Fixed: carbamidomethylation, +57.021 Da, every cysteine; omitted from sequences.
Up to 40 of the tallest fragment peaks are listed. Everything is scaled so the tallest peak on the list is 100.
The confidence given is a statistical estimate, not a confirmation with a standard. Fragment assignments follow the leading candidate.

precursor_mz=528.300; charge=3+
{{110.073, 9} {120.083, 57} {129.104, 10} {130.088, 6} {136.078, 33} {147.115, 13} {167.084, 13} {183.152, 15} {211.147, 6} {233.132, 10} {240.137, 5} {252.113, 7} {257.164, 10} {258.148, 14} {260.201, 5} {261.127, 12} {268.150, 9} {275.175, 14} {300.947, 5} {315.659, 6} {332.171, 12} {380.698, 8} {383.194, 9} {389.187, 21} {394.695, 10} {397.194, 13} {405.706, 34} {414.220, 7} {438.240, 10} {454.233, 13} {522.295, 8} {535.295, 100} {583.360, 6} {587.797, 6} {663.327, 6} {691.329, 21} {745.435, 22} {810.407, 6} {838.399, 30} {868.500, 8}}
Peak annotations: 147.115: y1, 260.201: y2, 868.500: y8, 583.360: y11++, 130.088: y1-NH3, 522.295: precursor-H2O+++, 110.073: imm. H
Peptide candidates:
1. QMSAALIAHDATIIK, probability 90%
Modifications: none
Share of listed intensity explained: 9%
Bonds covered: 4 of 14
Neutral mass: 1581.878 Da

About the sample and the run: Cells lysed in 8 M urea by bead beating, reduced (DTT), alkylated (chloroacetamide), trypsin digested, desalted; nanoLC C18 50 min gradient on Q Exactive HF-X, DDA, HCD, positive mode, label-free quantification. Recorded for this sample: material: bacterial cells; medium: meat simulation medium; time: exponential growth phase. Cleavage enzyme: trypsin. The mass spectrometer used was Q Exactive HF-X, with HCD as the fragmentation method.